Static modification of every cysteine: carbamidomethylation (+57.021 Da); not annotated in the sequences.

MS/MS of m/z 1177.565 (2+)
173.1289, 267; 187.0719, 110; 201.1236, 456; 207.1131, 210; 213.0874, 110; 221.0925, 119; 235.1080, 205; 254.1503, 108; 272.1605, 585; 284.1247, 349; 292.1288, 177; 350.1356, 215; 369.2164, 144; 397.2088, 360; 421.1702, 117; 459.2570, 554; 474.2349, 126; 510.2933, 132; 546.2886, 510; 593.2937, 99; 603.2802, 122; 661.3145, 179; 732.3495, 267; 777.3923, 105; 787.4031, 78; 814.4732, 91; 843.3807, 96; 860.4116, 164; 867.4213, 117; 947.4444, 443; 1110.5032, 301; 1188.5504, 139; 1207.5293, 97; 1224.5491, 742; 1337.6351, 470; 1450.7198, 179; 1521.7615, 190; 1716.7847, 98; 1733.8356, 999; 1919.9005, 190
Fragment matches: 459.26 -> y_4, 546.29 -> y_5, 661.31 -> y_6, 732.35 -> y_7, 860.41 -> y_8, 947.44 -> y_9, 1110.50 -> y_10, 1224.55 -> y_11, 1337.64 -> y_12, 1450.72 -> y_13, 1521.76 -> y_14, 1733.84 -> y_16, 867.42 -> y_16^2+, 1919.90 -> y_18, 201.12 -> b_2, 272.16 -> b_3, 843.38 -> y_8-NH3, 1207.53 -> y_11-NH3, 254.15 -> b_3-H2O, 474.23 -> b_5-H2O, 603.28 -> b_6-H2O, 173.13 -> a_2, 187.07 -> internal GE, 207.11 -> internal AY-CO, 213.09 -> internal PD, 221.09 -> internal YG, 235.11 -> internal AY, 284.12 -> internal GEP, 292.13 -> internal AYG, 350.14 -> internal YGE, 397.21 -> internal PDAL, 421.17 -> internal AYGE, 510.29 -> internal PDALI
Rank 1: SIAYGEPDALINYSQADSPSQK
Confidence in the match: firm
Molecular formula: C102H156N26O38 | Matched intensity: 92% | Backbone bonds with an ion: 15 of 21 | From protein: AO13 ankyrin (unc-44, Q17343) | Position in protein: 1579-1600 | Protein's organism: Caenorhabditis elegans | Measured neutral mass: 2353.115 Da | Order not shown by the fragments: S1-I2, G5-E6, P7-D8, P19-K22

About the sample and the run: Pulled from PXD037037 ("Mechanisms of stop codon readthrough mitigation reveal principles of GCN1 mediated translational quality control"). Species listed for the study: Caenorhabditis elegans and Homo sapiens. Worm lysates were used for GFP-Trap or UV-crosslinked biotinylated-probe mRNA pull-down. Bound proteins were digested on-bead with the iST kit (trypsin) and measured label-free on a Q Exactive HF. Protein cleavage by trypsin. Data were collected with HCD fragmentation on Q Exactive HF.